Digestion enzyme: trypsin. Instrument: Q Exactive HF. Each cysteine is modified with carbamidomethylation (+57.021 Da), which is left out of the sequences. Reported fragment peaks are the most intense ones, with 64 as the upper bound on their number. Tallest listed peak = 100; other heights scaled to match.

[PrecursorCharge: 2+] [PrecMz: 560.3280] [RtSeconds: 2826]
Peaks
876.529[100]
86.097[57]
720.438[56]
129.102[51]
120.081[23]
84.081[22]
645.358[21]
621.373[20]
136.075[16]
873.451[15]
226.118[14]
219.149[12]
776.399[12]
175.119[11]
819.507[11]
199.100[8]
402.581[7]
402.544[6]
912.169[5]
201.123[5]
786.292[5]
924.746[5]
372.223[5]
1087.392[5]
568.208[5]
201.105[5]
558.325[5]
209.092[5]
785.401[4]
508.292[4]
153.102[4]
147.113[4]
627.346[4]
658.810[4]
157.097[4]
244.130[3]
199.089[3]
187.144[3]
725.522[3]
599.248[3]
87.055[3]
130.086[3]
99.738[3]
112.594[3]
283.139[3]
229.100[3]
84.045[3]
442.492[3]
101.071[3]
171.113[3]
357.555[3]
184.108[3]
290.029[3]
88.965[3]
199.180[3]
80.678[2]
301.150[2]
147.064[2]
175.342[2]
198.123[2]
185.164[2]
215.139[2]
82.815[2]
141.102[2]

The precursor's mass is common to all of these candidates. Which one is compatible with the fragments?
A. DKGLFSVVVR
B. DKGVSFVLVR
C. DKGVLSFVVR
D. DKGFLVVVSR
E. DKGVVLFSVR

E
Series b and y, matched ions: 5 for A, 6 for B, 6 for C, 5 for D and 8 for E.

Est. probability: 99%
Fragment annotation: imm K-17 (84.081), imm L/I (86.097), imm F (120.081), internal GV-28 (129.102), internal GV (157.097), y1 (175.119), b2-18 (226.118), b2 (244.130), b3-18 (283.139), b3 (301.150), y4 (508.292), y5 (621.373), y6 (720.438), y7 (819.507), y8 (876.529)